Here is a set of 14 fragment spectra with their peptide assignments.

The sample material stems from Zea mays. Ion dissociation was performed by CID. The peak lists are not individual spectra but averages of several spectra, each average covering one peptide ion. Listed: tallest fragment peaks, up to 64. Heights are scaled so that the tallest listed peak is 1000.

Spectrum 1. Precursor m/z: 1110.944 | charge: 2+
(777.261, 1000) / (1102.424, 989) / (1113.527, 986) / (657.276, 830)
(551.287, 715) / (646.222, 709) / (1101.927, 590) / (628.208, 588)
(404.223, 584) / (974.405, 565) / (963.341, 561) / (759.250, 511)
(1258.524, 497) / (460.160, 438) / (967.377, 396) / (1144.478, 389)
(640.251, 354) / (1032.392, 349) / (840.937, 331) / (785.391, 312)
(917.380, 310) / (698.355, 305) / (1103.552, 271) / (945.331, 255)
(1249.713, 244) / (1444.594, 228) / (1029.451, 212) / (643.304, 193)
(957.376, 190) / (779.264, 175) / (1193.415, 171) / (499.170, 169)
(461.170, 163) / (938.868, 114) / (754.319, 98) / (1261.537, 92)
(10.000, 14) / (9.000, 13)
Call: GTEGDGEMWNDDESFFAWK
Certainty: confident
PTMs: none
Identified fragments:
(777.261, 1000) b8+ / (1102.424, 989) precursor-NH3++ / (1113.527, 986) unknown / (657.276, 830) unknown
(551.287, 715) y4+ / (646.222, 709) b7+ / (1101.927, 590) precursor-H2O++ / (628.208, 588) b7-H2O+
(404.223, 584) y3+ / (974.405, 565) unknown / (963.341, 561) b9+ / (759.250, 511) b8-H2O+
(1258.524, 497) y10+ / (460.160, 438) b5+ / (967.377, 396) y16++ / (1144.478, 389) y9+
(640.251, 354) unknown / (1032.392, 349) unknown / (840.937, 331) unknown / (785.391, 312) y6+
(917.380, 310) unknown / (698.355, 305) y5+ / (1103.552, 271) unknown / (945.331, 255) b9-H2O+
(1249.713, 244) unknown / (1444.594, 228) y11+ / (1029.451, 212) y8+ / (643.304, 193) unknown
(957.376, 190) unknown / (779.264, 175) unknown / (1193.415, 171) unknown / (499.170, 169) b6-H2O+
(461.170, 163) b5+ isotope / (938.868, 114) y15++ / (754.319, 98) unknown / (1261.537, 92) unknown
(10.000, 14) unknown / (9.000, 13) unknown

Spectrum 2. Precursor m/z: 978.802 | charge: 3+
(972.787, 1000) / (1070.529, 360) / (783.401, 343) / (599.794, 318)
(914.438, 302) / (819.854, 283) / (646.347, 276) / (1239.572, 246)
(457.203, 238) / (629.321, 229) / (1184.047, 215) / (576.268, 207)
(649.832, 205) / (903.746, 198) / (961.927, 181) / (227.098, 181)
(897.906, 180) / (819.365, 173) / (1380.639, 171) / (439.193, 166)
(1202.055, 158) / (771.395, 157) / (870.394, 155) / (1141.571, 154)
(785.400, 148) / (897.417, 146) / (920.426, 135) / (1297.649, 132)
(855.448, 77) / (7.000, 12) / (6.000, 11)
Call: EPMVIGHEC[+57.0215]AGVVEEVGAGVMHLSVGDR
Certainty: fairly confident
PTMs: carbamidomethylation on C9
Identified fragments:
(972.787, 1000) precursor-H2O+++ / (1070.529, 360) y10+ / (783.401, 343) y7+ / (599.794, 318) y12++
(914.438, 302) y8+ / (819.854, 283) b15++ isotope / (646.347, 276) y6+ / (1239.572, 246) y24++
(457.203, 238) b4+ / (629.321, 229) y6-NH3+ / (1184.047, 215) unknown / (576.268, 207) unknown
(649.832, 205) unknown / (903.746, 198) unknown / (961.927, 181) unknown / (227.098, 181) b2+
(897.906, 180) b17++ isotope / (819.365, 173) b15++ / (1380.639, 171) b27++ / (439.193, 166) b4-H2O+
(1202.055, 158) unknown / (771.395, 157) unknown / (870.394, 155) unknown / (1141.571, 154) y11+
(785.400, 148) unknown / (897.417, 146) b17++ / (920.426, 135) unknown / (1297.649, 132) y13+
(855.448, 77) unknown / (7.000, 12) unknown / (6.000, 11) unknown

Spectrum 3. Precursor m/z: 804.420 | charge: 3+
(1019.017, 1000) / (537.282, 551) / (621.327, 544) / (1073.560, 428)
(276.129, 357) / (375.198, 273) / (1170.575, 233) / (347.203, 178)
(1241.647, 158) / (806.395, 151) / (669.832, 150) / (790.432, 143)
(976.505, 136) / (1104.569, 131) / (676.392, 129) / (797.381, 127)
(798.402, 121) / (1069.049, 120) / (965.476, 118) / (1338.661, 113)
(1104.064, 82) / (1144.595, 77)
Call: GFAVPDRPATGTPAPWNSSLLTR
Certainty: fairly confident
PTMs: none
Identified fragments:
(1019.017, 1000) y19++ / (537.282, 551) y9++ / (621.327, 544) y11++ / (1073.560, 428) y9+
(276.129, 357) b3+ / (375.198, 273) b4+ / (1170.575, 233) b12+ / (347.203, 178) a4+
(1241.647, 158) y11+ / (806.395, 151) unknown / (669.832, 150) b14++ / (790.432, 143) y7+
(976.505, 136) y8+ / (1104.569, 131) y21++ isotope / (676.392, 129) y6+ / (797.381, 127) unknown
(798.402, 121) precursor-H2O+++ / (1069.049, 120) unknown / (965.476, 118) unknown / (1338.661, 113) b14+
(1104.064, 82) y21++ / (1144.595, 77) y10+

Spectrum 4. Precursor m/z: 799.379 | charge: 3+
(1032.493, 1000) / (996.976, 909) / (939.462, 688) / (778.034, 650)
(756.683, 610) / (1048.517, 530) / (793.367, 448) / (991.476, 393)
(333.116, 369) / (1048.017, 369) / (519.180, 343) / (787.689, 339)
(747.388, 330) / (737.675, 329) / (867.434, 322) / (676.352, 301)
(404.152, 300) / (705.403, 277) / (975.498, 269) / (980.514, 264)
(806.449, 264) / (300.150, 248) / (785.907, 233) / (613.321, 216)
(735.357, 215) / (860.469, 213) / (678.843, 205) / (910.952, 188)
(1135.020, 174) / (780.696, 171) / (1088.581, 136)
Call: GAGM[+15.9949]ADGSYTIMHLDLASLDSVR
Certainty: confident
PTMs: oxidation on M4
Identified fragments:
(1032.493, 1000) y19++ / (996.976, 909) y18++ / (939.462, 688) y17++ / (778.034, 650) precursor-CH4SO+++
(756.683, 610) y21+++ / (1048.517, 530) unknown / (793.367, 448) precursor-H2O+++ / (991.476, 393) unknown
(333.116, 369) b4+ / (1048.017, 369) unknown / (519.180, 343) b6+ / (787.689, 339) unknown
(747.388, 330) y7+ / (737.675, 329) y20+++ / (867.434, 322) y15++ / (676.352, 301) y6+
(404.152, 300) b5+ / (705.403, 277) unknown / (975.498, 269) y9+ / (980.514, 264) unknown
(806.449, 264) unknown / (300.150, 248) int. DLA / (785.907, 233) y14++ / (613.321, 216) y11++
(735.357, 215) unknown / (860.469, 213) y8+ / (678.843, 205) y12++ / (910.952, 188) y16++
(1135.020, 174) unknown / (780.696, 171) unknown / (1088.581, 136) y10+

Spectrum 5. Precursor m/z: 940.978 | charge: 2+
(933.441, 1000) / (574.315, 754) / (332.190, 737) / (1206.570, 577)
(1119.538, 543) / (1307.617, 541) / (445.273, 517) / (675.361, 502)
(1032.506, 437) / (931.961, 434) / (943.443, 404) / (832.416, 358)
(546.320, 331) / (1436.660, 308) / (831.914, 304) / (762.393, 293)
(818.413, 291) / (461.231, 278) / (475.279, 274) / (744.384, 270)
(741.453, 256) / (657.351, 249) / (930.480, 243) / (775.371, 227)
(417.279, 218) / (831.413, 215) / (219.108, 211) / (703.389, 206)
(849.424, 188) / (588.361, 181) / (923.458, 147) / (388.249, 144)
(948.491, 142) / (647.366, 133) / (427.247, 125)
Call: FALLETSSVDDDLSQLK
Certainty: confident
PTMs: none
Identified fragments:
(933.441, 1000) y8+ / (574.315, 754) b5+ / (332.190, 737) b3+ / (1206.570, 577) y11+
(1119.538, 543) y10+ / (1307.617, 541) y12+ / (445.273, 517) b4+ / (675.361, 502) b6+
(1032.506, 437) y9+ / (931.961, 434) precursor-H2O++ / (943.443, 404) unknown / (832.416, 358) y15++ isotope
(546.320, 331) a5+ / (1436.660, 308) y13+ / (831.914, 304) y15++ / (762.393, 293) b7+
(818.413, 291) y7+ / (461.231, 278) unknown / (475.279, 274) y4+ / (744.384, 270) b7-H2O+
(741.453, 256) unknown / (657.351, 249) b6-H2O+ / (930.480, 243) b9-H2O+ / (775.371, 227) y14++
(417.279, 218) a4+ / (831.413, 215) b8-H2O+ / (219.108, 211) b2+ / (703.389, 206) y6+
(849.424, 188) b8+ / (588.361, 181) y5+ / (923.458, 147) unknown / (388.249, 144) y3+
(948.491, 142) b9+ / (647.366, 133) a6+ / (427.247, 125) int. ALLE

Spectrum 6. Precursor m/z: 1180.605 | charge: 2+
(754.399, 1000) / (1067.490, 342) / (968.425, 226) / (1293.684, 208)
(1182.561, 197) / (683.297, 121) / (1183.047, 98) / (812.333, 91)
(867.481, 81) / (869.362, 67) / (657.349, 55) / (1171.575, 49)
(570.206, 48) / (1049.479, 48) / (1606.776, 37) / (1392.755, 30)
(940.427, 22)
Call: FSDYGIEGVVPSELLPPEVNAK
Certainty: fairly confident
PTMs: none
Identified fragments:
(754.399, 1000) y7+ / (1067.490, 342) b10+ / (968.425, 226) b9+ / (1293.684, 208) y12+
(1182.561, 197) unknown / (683.297, 121) b6+ / (1183.047, 98) unknown / (812.333, 91) b7+
(867.481, 81) y8+ / (869.362, 67) b8+ / (657.349, 55) y6+ / (1171.575, 49) precursor-H2O++
(570.206, 48) b5+ / (1049.479, 48) b10-H2O+ / (1606.776, 37) b15+ / (1392.755, 30) y13+
(940.427, 22) a9+

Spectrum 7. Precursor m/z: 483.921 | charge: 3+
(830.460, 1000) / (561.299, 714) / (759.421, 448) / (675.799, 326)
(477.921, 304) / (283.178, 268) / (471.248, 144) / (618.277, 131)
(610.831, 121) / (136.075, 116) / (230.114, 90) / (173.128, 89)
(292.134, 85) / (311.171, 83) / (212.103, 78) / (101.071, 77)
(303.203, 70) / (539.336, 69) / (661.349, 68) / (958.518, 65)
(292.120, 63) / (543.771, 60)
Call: GATVYQAGYHVGVK
Certainty: confident
PTMs: none
Identified fragments:
(830.460, 1000) y8+ / (561.299, 714) y10++ / (759.421, 448) y7+ / (675.799, 326) unknown
(477.921, 304) precursor-H2O+++ / (283.178, 268) unknown / (471.248, 144) y9-NH3++ / (618.277, 131) unknown
(610.831, 121) y11++ / (136.075, 116) immonium Y / (230.114, 90) b3+ / (173.128, 89) unknown
(292.134, 85) int. YQ / (311.171, 83) b4-H2O+ / (212.103, 78) b3-H2O+ / (101.071, 77) a2+
(303.203, 70) y3+ / (539.336, 69) y5+ / (661.349, 68) y12++ / (958.518, 65) y9+
(292.120, 63) unknown / (543.771, 60) unknown

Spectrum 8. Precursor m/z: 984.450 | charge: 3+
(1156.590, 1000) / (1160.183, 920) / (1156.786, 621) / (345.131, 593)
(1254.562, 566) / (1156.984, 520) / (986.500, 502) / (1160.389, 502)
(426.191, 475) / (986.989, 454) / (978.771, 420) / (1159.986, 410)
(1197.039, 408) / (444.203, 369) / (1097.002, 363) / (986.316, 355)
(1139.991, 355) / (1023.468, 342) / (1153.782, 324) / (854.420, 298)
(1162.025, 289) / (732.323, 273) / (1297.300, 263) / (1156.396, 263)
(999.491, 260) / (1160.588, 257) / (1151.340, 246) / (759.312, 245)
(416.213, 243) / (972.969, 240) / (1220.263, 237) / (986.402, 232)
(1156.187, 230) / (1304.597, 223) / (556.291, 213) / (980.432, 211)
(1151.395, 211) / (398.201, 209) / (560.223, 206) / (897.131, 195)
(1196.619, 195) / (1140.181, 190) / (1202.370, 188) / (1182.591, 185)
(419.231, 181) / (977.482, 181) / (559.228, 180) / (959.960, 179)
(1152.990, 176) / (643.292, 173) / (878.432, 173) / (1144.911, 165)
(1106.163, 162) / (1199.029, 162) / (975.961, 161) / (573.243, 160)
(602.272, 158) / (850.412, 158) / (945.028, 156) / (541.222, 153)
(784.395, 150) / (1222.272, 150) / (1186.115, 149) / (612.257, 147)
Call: GTADVDAEFTDMVEASELANTVEHPFR
Certainty: fairly confident
PTMs: none
Identified fragments:
(1156.590, 1000) unknown / (1160.183, 920) unknown / (1156.786, 621) unknown / (345.131, 593) b4+
(1254.562, 566) y22++ / (1156.984, 520) unknown / (986.500, 502) unknown / (1160.389, 502) unknown
(426.191, 475) b5-H2O+ / (986.989, 454) unknown / (978.771, 420) precursor-NH3+++ / (1159.986, 410) unknown
(1197.039, 408) y21++ / (444.203, 369) b5+ / (1097.002, 363) y19++ / (986.316, 355) unknown
(1139.991, 355) unknown / (1023.468, 342) y18++ / (1153.782, 324) unknown / (854.420, 298) unknown
(1162.025, 289) unknown / (732.323, 273) unknown / (1297.300, 263) unknown / (1156.396, 263) unknown
(999.491, 260) y8+ / (1160.588, 257) unknown / (1151.340, 246) unknown / (759.312, 245) b8+
(416.213, 243) a5+ / (972.969, 240) y17++ / (1220.263, 237) unknown / (986.402, 232) unknown
(1156.187, 230) unknown / (1304.597, 223) unknown / (556.291, 213) y4+ / (980.432, 211) unknown
(1151.395, 211) unknown / (398.201, 209) unknown / (560.223, 206) unknown / (897.131, 195) unknown
(1196.619, 195) unknown / (1140.181, 190) unknown / (1202.370, 188) unknown / (1182.591, 185) unknown
(419.231, 181) y3+ / (977.482, 181) unknown / (559.228, 180) b6+ / (959.960, 179) unknown
(1152.990, 176) y20-NH3++ / (643.292, 173) unknown / (878.432, 173) unknown / (1144.911, 165) unknown
(1106.163, 162) unknown / (1199.029, 162) unknown / (975.961, 161) unknown / (573.243, 160) unknown
(602.272, 158) unknown / (850.412, 158) unknown / (945.028, 156) unknown / (541.222, 153) b6-H2O+
(784.395, 150) y6+ / (1222.272, 150) unknown / (1186.115, 149) unknown / (612.257, 147) b7-H2O+

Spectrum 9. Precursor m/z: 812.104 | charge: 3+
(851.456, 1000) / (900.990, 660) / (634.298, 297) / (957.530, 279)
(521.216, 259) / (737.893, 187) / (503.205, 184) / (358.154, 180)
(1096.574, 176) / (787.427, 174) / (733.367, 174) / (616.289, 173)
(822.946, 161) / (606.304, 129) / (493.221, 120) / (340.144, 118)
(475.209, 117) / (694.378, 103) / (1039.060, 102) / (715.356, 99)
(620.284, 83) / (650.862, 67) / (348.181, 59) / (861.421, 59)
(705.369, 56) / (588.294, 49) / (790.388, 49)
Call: ELDYLVGAVSSPTRPFAAIVGGSK
Certainty: fairly confident
PTMs: none
Identified fragments:
(851.456, 1000) y18++ / (900.990, 660) y19++ / (634.298, 297) b5+ / (957.530, 279) y20++
(521.216, 259) b4+ / (737.893, 187) y15++ / (503.205, 184) b4-H2O+ / (358.154, 180) b3+
(1096.574, 176) y22++ / (787.427, 174) y16++ / (733.367, 174) b6+ / (616.289, 173) b5-H2O+
(822.946, 161) y17++ / (606.304, 129) a5+ / (493.221, 120) a4+ / (340.144, 118) b3-H2O+
(475.209, 117) unknown / (694.378, 103) y14++ / (1039.060, 102) y21++ / (715.356, 99) b6-H2O+
(620.284, 83) unknown / (650.862, 67) y13++ / (348.181, 59) y4+ / (861.421, 59) b8+
(705.369, 56) a6+ / (588.294, 49) unknown / (790.388, 49) b7+

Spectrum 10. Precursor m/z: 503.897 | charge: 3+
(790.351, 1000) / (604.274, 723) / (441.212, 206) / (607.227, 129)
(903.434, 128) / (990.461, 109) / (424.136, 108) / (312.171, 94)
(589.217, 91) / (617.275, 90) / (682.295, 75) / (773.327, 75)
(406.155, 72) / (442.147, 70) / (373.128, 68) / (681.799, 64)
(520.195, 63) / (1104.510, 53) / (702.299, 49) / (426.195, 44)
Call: FEENSIWYEHR
Certainty: confident
PTMs: none
Identified fragments:
(790.351, 1000) y5+ / (604.274, 723) y4+ / (441.212, 206) y3+ / (607.227, 129) b5+
(903.434, 128) y6+ / (990.461, 109) y7+ / (424.136, 108) unknown / (312.171, 94) y2+
(589.217, 91) b5-H2O+ / (617.275, 90) y9++ / (682.295, 75) y10++ isotope / (773.327, 75) y5-NH3+
(406.155, 72) b3+ / (442.147, 70) unknown / (373.128, 68) int. EEN / (681.799, 64) y10++
(520.195, 63) b4+ / (1104.510, 53) y8+ / (702.299, 49) b6-H2O+ / (426.195, 44) unknown

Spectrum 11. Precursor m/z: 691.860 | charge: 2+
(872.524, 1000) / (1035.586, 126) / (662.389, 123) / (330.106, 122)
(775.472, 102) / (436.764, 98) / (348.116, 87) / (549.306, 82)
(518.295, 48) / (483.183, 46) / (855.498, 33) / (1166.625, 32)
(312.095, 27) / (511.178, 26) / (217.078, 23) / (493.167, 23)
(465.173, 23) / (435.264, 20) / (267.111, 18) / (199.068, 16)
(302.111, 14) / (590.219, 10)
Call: ESMYPLLNFLR
Certainty: confident
PTMs: none
Identified fragments:
(872.524, 1000) y7+ / (1035.586, 126) y8+ / (662.389, 123) y5+ / (330.106, 122) b3-H2O+
(775.472, 102) y6+ / (436.764, 98) y7++ / (348.116, 87) b3+ / (549.306, 82) y4+
(518.295, 48) y8++ / (483.183, 46) a4+ / (855.498, 33) y7-NH3+ / (1166.625, 32) y9+
(312.095, 27) unknown / (511.178, 26) b4+ / (217.078, 23) b2+ / (493.167, 23) b4-H2O+
(465.173, 23) unknown / (435.264, 20) y3+ / (267.111, 18) unknown / (199.068, 16) b2-H2O+
(302.111, 14) unknown / (590.219, 10) b5-H2O+

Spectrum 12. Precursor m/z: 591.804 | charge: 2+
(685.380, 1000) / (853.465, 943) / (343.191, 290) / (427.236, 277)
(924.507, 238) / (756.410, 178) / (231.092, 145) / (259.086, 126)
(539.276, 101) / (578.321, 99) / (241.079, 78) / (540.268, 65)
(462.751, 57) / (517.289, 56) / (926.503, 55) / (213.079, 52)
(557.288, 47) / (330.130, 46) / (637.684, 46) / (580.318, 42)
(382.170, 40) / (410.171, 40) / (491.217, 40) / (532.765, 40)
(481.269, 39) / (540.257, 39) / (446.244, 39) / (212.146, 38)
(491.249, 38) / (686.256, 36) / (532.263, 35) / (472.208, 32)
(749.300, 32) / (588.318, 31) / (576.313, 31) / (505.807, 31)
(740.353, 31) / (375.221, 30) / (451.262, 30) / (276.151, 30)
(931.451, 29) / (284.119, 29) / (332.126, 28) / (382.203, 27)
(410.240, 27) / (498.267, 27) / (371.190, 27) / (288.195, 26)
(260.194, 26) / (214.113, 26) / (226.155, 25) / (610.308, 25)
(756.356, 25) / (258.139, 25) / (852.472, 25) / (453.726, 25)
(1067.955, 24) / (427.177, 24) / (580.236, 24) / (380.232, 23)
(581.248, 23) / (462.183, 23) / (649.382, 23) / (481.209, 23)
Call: EEAPAPAAAVEK
Certainty: confident
PTMs: none
Identified fragments:
(685.380, 1000) y7+ / (853.465, 943) y9+ / (343.191, 290) y7++ / (427.236, 277) y9++
(924.507, 238) y10+ / (756.410, 178) y8+ / (231.092, 145) a2+ / (259.086, 126) b2+
(539.276, 101) int. PAAAVE / (578.321, 99) unknown / (241.079, 78) b2-H2O+ / (540.268, 65) unknown
(462.751, 57) y10++ / (517.289, 56) y5+ / (926.503, 55) unknown / (213.079, 52) unknown
(557.288, 47) unknown / (330.130, 46) b3+ / (637.684, 46) unknown / (580.318, 42) unknown
(382.170, 40) unknown / (410.171, 40) unknown / (491.217, 40) unknown / (532.765, 40) unknown
(481.269, 39) unknown / (540.257, 39) unknown / (446.244, 39) y4+ / (212.146, 38) unknown
(491.249, 38) unknown / (686.256, 36) unknown / (532.263, 35) unknown / (472.208, 32) unknown
(749.300, 32) unknown / (588.318, 31) y6+ / (576.313, 31) unknown / (505.807, 31) unknown
(740.353, 31) unknown / (375.221, 30) y3+ / (451.262, 30) unknown / (276.151, 30) y2+
(931.451, 29) unknown / (284.119, 29) unknown / (332.126, 28) unknown / (382.203, 27) unknown
(410.240, 27) int. PAAAV / (498.267, 27) unknown / (371.190, 27) int. AAVE / (288.195, 26) unknown
(260.194, 26) unknown / (214.113, 26) int. AAA / (226.155, 25) unknown / (610.308, 25) unknown
(756.356, 25) unknown / (258.139, 25) y2-H2O+ / (852.472, 25) unknown / (453.726, 25) unknown
(1067.955, 24) unknown / (427.177, 24) b4+ / (580.236, 24) unknown / (380.232, 23) unknown
(581.248, 23) unknown / (462.183, 23) unknown / (649.382, 23) unknown / (481.209, 23) unknown

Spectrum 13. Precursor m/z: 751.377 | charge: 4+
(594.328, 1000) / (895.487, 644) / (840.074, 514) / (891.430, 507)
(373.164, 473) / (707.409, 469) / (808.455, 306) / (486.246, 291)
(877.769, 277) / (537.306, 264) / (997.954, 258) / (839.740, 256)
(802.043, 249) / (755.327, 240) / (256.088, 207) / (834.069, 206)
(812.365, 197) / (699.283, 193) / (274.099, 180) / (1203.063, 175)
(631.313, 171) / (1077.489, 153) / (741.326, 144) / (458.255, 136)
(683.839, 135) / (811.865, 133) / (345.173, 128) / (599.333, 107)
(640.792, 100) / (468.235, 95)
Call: GSEVILGDDSHIHLYEN[+0.9840]GGISTLGGVHPK
Certainty: fairly confident
PTMs: deamidation on N17
Identified fragments:
(594.328, 1000) y6+ / (895.487, 644) y9+ / (840.074, 514) y24+++ isotope / (891.430, 507) unknown
(373.164, 473) b4+ / (707.409, 469) y7+ / (808.455, 306) y8+ / (486.246, 291) b5+
(877.769, 277) unknown / (537.306, 264) y5+ / (997.954, 258) b19++ / (839.740, 256) y24+++
(802.043, 249) y23+++ / (755.327, 240) unknown / (256.088, 207) b3-H2O+ / (834.069, 206) unknown
(812.365, 197) unknown / (699.283, 193) unknown / (274.099, 180) b3+ / (1203.063, 175) unknown
(631.313, 171) unknown / (1077.489, 153) unknown / (741.326, 144) unknown / (458.255, 136) a5+
(683.839, 135) y14++ / (811.865, 133) unknown / (345.173, 128) a4+ / (599.333, 107) b6+
(640.792, 100) unknown / (468.235, 95) b5-H2O+

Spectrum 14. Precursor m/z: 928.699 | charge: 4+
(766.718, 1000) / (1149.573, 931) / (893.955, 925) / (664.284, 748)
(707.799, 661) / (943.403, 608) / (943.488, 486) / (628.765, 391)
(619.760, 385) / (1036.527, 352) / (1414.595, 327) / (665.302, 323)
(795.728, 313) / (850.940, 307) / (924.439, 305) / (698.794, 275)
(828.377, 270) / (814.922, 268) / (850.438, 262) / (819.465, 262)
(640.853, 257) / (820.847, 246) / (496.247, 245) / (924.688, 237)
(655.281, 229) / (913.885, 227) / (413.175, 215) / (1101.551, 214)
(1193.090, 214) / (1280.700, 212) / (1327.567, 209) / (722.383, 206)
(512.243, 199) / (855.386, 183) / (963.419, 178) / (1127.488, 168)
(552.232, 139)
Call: GEDLHLYDPSEASPEWVSANAYPINHPLIWYK
Certainty: confident
PTMs: none
Identified fragments:
(766.718, 1000) y19+++ / (1149.573, 931) y19++ / (893.955, 925) y15++ / (664.284, 748) b12++
(707.799, 661) b13++ / (943.403, 608) b8+ / (943.488, 486) y16++ / (628.765, 391) b11++
(619.760, 385) b11-H2O++ / (1036.527, 352) y17++ / (1414.595, 327) b13+ / (665.302, 323) unknown
(795.728, 313) y20+++ / (850.940, 307) y14++ isotope / (924.439, 305) unknown / (698.794, 275) b13-H2O++
(828.377, 270) b7+ / (814.922, 268) y13++ / (850.438, 262) y14++ / (819.465, 262) y6+
(640.853, 257) y10++ / (820.847, 246) b15++ / (496.247, 245) y3+ / (924.688, 237) unknown
(655.281, 229) b12-H2O++ / (913.885, 227) b16++ / (413.175, 215) int. PEW / (1101.551, 214) unknown
(1193.090, 214) y20++ / (1280.700, 212) y10+ / (1327.567, 209) b12+ / (722.383, 206) y11++
(512.243, 199) int. PEWV / (855.386, 183) unknown / (963.419, 178) b17++ / (1127.488, 168) b10+
(552.232, 139) b5+